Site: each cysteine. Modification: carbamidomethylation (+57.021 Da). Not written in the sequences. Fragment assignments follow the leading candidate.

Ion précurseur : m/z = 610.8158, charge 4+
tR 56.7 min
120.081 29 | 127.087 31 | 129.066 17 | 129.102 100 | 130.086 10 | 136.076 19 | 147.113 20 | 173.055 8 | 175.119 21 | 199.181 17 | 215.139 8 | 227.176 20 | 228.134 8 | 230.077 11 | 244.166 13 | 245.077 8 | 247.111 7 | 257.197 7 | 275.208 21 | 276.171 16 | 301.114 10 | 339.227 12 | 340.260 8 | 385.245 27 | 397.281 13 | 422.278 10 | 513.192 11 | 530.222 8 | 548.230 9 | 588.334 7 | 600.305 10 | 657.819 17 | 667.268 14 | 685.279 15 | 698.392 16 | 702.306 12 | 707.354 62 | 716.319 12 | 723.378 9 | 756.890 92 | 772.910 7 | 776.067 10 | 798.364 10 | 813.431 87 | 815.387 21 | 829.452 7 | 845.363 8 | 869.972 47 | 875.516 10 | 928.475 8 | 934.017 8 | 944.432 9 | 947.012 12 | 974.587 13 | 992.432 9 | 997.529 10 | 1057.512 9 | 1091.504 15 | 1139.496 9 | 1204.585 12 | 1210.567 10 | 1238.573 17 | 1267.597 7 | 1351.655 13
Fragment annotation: {"imm. F": 120.081, "y1-H2O": 129.102, "y1-NH3": 130.086, "y1": 147.113, "internal GD": 173.055, "internal LL-CO": 199.181, "internal LL": 227.176, "internal GGD": 230.077, "internal DE": 245.077, "y2-H2O": 257.197, "y2": 275.208, "internal FK": 276.171, "y3": 422.278, "y9 2+": 600.305, "y10 2+": 657.819, "b7-NH3": 685.279, "y5": 698.392, "b7": 702.306, "y11 2+": 707.354, "y12 2+": 756.890, "y20 3+": 776.067, "b8-NH3": 798.364, "y13 2+": 813.431, "b8": 815.387, "y14 2+": 869.972, "b9": 928.475, "y15 2+": 934.017}
Assignment: (+43.01)-AGGDETKLLVVDRETDEFFKK [fairly high, 95%]
Modified residues: carbamylation on the N-terminus
Calculated monoisotopic mass: 2439.2282 Da
Error: +2.4 ppm
Intensity explained: 61%
Backbone bonds with an ion: 12 of 20
Protein: Na(+)/H(+) exchange regulatory cofactor NHE-RF1 (NHERF1, O14745)
Protein positions: 221-241
Species: Homo sapiens
Precursor neutral mass: 2439.234 Da

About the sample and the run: Biological source: Homo sapiens. Sample details: clinical group: histologically normal; time: adult; material: natural killer cells; extract: basic reversed-phase peptide fractionation; method: basic reversed-phase fractionation, LTQ Orbitrap Elite; fraction: 14. The sample was digested using trypsin. Fragmentation technique: HCD.